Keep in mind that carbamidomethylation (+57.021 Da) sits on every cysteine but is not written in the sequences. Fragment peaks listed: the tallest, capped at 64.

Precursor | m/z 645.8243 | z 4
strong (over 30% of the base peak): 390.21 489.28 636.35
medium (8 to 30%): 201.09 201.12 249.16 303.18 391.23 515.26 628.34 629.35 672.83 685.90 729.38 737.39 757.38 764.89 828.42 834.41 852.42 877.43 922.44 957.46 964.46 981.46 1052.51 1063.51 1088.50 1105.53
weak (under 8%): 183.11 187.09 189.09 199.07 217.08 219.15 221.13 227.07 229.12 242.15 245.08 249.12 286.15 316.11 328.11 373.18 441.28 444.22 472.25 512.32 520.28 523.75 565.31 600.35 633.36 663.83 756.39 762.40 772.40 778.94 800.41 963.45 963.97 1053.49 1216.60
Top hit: SRAEAIEAEMKQLAAEDTFVSQR
Match confidence: 99%
Modified residues: none
Chemical formula: C108H178N32O39S
Calculated monoisotopic mass: 2579.2650 Da
Backbone bonds with an ion: 18 of 22
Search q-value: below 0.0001
Source protein: Uncharacterized protein (LtaPh_0503500, A0A640K7X8)
Residues the ladder does not order: S1-E4, Q22-R23
Fragment ions: [(303.18, "y(2)"), (390.21, "y(3)"), (489.28, "y(4)"), (636.35, "y(5)"), (737.39, "y(6)"), (852.42, "y(7)"), (981.46, "y(8)"), (1052.51, "y(9)"), (444.22, "b(4)"), (515.26, "b(5)"), (628.34, "b(6)"), (757.38, "b(7)"), (828.42, "b(8)"), (957.46, "b(9)"), (1088.50, "b(10)"), (1216.60, "b(11)"), (672.83, "b(12)++"), (729.38, "b(13)++"), (764.89, "b(14)++"), (800.41, "b(15)++"), (922.44, "b(17)++"), (286.15, "y(2)-NH3"), (373.18, "y(3)-NH3"), (472.25, "y(4)-NH3"), (834.41, "y(7)-H2O"), (963.45, "y(8)-H2O"), (1105.53, "y(10)-H2O"), (663.83, "b(12)-H2O++"), (756.39, "b(14)-NH3++"), (963.97, "b(18)-H2O++"), (964.46, "b(18)-NH3++"), (600.35, "a(6)"), (189.09, "internal DT-CO"), (199.07, "internal DT-H2O"), (201.09, "internal AE"), (217.08, "internal DT"), (221.13, "internal TF-CO"), (227.07, "internal ED-H2O"), (242.15, "internal QL"), (245.08, "internal ED"), (249.12, "internal TF"), (316.11, "internal AED"), (441.28, "internal KQLA")]

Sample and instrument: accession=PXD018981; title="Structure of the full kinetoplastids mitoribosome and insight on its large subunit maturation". The study's record names Leishmania tarentolae and Trypanosoma cruzi cruzi. Proteins were cut into peptides with trypsin. Fragmentation: HCD; instrument: Q Exactive.